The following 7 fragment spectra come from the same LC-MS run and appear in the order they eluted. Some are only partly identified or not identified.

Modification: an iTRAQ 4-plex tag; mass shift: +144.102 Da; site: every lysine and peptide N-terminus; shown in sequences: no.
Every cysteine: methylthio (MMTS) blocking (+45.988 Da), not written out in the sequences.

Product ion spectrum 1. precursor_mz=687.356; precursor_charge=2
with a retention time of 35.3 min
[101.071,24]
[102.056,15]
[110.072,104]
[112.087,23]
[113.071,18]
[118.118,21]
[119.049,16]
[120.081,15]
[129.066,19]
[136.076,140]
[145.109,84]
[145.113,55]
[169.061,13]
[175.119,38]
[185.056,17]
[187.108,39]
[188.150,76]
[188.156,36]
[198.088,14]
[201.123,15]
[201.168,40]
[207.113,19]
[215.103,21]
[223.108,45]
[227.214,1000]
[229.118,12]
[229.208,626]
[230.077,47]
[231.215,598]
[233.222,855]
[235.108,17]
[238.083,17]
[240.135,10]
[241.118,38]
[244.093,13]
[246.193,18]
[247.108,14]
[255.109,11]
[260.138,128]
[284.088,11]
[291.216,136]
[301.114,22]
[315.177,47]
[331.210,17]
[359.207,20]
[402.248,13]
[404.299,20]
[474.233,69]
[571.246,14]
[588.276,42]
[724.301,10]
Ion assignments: {"291.22": "y1", "404.30": "y2", "260.14": "b1", "359.21": "b2", "474.23": "b3", "588.28": "b4", "571.25": "b4-17", "331.21": "a2", "136.08": "imm(Y)", "145.11": "intact tag"}
Peptide candidates:
1. DVDNAYM(ox)IK isolated at M+1 75%

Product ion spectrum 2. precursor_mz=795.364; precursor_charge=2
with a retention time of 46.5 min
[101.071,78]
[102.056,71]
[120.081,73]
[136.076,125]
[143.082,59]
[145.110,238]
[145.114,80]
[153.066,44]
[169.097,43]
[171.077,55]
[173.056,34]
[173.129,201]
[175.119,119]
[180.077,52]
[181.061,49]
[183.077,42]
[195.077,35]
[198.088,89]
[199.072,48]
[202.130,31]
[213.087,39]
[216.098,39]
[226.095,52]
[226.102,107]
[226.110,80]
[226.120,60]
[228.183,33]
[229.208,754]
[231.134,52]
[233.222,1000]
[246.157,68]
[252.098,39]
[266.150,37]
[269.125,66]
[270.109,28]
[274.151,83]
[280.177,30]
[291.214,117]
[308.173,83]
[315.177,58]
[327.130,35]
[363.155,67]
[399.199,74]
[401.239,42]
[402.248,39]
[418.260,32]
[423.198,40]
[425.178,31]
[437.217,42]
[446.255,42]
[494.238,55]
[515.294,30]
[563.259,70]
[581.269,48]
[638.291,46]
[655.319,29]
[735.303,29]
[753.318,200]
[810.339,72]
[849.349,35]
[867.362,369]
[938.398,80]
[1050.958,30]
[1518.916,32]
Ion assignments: {"308.17": "b1", "437.22": "b2", "494.24": "b3", "581.27": "b4", "638.29": "b5", "753.32": "b6", "810.34": "b7", "867.36": "b8", "938.40": "b9", "563.26": "b4-18", "735.30": "b6-18", "849.35": "b8-18", "280.18": "a1", "101.07": "imm(Q)", "102.06": "imm(E)", "136.08": "imm(Y)", "145.11": "intact tag"}
Peptide candidates:
1. YEGSGDGGAAAQSLY 99%
Mods: only the fixed ones; Theoretical neutral mass: 1588.7127 Da; Share of listed intensity explained: 28%; Source protein: Fructose-bisphosphate aldolase C (Aldoc, P05063); Taxon: Mus musculus

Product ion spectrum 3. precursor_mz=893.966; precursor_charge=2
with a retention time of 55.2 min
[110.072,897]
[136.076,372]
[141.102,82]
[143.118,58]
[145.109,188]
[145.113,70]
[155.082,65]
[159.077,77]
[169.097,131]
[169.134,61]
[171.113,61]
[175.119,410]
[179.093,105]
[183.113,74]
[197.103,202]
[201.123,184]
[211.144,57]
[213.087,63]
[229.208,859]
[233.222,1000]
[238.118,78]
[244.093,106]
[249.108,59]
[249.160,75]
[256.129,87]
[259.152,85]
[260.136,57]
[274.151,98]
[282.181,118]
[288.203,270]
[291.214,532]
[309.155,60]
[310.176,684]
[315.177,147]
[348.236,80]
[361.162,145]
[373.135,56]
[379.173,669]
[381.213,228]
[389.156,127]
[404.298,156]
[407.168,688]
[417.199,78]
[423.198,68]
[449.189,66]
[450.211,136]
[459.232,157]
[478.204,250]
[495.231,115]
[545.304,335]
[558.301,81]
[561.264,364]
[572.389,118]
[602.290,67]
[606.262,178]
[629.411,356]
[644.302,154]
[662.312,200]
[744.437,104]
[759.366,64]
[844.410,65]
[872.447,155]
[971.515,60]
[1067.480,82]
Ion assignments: {"249.11": "y2", "274.15": "b1", "561.26": "b4", "662.31": "b5", "759.37": "b6", "872.45": "b7", "971.52": "b8", "644.30": "b5-18", "145.11": "intact tag"}
Peptide candidates:
1. EATDTPIVIQPASATE 75%

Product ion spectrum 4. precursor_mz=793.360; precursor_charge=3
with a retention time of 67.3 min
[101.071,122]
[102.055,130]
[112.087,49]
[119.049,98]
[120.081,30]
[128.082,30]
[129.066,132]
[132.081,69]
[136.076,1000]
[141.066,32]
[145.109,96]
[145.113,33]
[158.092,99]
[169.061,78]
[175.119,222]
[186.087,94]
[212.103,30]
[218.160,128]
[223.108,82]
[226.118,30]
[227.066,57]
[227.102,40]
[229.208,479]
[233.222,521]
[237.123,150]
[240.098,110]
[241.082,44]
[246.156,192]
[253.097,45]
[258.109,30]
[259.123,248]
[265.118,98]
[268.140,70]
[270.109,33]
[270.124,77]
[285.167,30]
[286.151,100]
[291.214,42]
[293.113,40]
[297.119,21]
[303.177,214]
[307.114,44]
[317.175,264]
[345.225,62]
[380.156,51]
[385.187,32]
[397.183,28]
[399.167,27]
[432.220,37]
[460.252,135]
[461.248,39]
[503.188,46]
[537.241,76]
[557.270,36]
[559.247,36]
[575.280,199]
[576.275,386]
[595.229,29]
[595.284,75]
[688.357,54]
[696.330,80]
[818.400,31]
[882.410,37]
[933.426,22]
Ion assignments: {"175.12": "y1", "303.18": "y2", "432.22": "y3", "595.28": "y4", "696.33": "y5", "882.41": "y6", "246.16": "b1", "345.23": "b2", "460.25": "b3", "575.28": "b4", "688.36": "b5", "158.09": "y1-17", "285.17": "y2-18", "286.15": "y2-17", "557.27": "b4-18", "218.16": "a1", "101.07": "imm(Q)", "102.06": "imm(E)", "112.09": "imm(R-17)", "136.08": "imm(Y)", "145.11": "intact tag"}
Peptide candidates:
1. TVN(deam)DLEDSYGQQWTYEQR isolated at M+1 85%
Mods: deamidation on N3; Theoretical neutral mass: 2376.0628 Da; Share of listed intensity explained: 44%; Source protein: Sodium/potassium-transporting ATPase subunit alpha-3 (Atp1a3, Q6PIC6); Taxon: Mus musculus

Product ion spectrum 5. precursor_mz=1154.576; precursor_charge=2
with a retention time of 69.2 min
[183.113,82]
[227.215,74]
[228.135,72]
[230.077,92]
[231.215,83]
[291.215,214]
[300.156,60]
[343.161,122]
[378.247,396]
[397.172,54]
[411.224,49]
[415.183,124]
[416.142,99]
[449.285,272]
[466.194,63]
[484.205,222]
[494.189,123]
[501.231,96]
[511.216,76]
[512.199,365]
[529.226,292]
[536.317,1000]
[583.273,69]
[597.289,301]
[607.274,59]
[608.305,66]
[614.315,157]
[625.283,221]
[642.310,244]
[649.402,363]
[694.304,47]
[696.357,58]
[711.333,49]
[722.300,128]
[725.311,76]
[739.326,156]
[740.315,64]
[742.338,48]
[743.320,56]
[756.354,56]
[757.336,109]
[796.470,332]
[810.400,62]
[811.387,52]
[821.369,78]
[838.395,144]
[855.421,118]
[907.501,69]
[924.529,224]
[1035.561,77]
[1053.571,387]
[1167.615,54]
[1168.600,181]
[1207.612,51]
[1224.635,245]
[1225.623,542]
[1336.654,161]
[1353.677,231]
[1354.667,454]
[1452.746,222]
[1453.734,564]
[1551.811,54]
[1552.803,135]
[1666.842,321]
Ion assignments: none made
Peptide candidates: none found

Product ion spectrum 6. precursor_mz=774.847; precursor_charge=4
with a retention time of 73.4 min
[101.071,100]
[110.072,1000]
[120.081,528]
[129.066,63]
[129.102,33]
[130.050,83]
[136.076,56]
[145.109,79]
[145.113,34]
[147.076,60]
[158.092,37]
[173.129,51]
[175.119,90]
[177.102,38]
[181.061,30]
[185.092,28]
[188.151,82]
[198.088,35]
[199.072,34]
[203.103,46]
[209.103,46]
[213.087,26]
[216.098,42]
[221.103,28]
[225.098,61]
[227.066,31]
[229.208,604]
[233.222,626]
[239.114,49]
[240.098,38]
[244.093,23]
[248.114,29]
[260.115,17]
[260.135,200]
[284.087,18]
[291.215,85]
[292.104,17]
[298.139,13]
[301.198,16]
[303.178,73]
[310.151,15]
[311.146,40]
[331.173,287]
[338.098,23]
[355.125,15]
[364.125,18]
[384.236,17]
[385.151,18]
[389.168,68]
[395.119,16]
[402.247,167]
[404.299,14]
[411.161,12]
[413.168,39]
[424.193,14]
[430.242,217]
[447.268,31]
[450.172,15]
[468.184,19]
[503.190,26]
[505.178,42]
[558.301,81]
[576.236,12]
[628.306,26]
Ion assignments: none made
Peptide candidates: unidentified

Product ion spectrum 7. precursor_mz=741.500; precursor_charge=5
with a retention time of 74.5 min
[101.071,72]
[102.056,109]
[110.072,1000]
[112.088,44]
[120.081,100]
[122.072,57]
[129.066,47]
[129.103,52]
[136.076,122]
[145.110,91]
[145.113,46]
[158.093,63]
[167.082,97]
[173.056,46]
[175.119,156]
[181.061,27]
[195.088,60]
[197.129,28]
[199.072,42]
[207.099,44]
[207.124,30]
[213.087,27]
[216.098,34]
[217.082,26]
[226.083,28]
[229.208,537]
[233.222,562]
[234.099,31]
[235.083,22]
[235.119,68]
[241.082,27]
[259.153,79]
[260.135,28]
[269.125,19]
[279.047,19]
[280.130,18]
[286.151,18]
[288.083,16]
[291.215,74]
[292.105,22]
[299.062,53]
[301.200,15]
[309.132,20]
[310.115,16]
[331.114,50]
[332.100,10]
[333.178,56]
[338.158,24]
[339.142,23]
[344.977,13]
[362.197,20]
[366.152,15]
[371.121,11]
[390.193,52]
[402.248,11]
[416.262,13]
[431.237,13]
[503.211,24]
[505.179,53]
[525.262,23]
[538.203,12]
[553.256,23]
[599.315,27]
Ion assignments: none made
Peptide candidates: no confident match

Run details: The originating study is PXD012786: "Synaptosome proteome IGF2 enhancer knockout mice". The biological source of the sample is Mus musculus. An enhancer in the IGF2 locus found hypomethylated in neurons of people with major psychosis was deleted in mice to test its role in dopamine function. Striatal synaptosomes from wild-type and Igf2 enhancer knockout mice (two pools of three mice per genotype) were compared by iTRAQ 4-plex quantitative proteomics. Sample conditions: strain: 129S1 background; material: striatal synaptosomes; itraq channels: wild type and Igf2 enhancer knockout striatum pools. The sample was digested using trypsin. Acquisition instrument: Q Exactive.